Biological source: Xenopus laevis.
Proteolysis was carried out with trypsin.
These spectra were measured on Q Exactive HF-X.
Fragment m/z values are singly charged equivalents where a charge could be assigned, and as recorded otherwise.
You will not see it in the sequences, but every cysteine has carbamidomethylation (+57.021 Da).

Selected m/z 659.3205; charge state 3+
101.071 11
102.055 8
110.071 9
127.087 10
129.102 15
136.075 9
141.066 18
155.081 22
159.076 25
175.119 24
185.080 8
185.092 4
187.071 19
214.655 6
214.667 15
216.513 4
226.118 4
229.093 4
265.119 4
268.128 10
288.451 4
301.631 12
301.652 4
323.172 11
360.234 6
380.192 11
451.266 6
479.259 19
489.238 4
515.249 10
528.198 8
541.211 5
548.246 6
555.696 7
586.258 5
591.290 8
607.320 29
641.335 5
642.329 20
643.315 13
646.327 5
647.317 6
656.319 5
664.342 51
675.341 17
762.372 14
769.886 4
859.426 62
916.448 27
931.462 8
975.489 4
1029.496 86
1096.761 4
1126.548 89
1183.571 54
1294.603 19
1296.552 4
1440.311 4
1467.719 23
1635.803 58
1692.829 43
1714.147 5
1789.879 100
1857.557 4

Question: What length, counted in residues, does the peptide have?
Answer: A total of 21 residues.

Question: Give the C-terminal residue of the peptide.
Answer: Arginine, written R.

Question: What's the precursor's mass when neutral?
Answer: 1974.940 Da [(m/z − 1.00728) × 3].

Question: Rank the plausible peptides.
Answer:
- GEPGPAGVQGPP[Oxidation]GPSGEEGKR	probable, 90%

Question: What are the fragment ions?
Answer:
y1 175.119
y3 360.234
y6 675.341
y7 762.372
y8 859.426
y9 916.448
y10 1029.496
y10(2+) 515.249
y11 1126.548
y12 1183.571
y13(2+) 656.319
y15 1467.719
y16(2+) 769.886
y17 1635.803
y18 1692.829
y19 1789.879
b2 187.071
y13-NH3 1294.603
b7-H2O 548.246
b8-H2O 647.317
a2 159.076
int(PG-CO) 127.087
int(PG) 155.081
int(PS) 185.092
int(GPA) 226.118
int(GPP[Oxidation]) 268.128
int(PGPA) 323.172
int(PGPAG) 380.192
int(PGPAGV) 479.259
imm. Q 101.071
imm. E 102.055

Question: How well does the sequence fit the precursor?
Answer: The calculated m/z equals 659.3205; accordingly, the error equals +0.1 ppm.

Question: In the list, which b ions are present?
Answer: b2.

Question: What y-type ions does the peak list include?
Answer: y1, y3, y6, y7, y8, y9, y10, y11, y12, y13, y15, y16, y17, y18 and y19.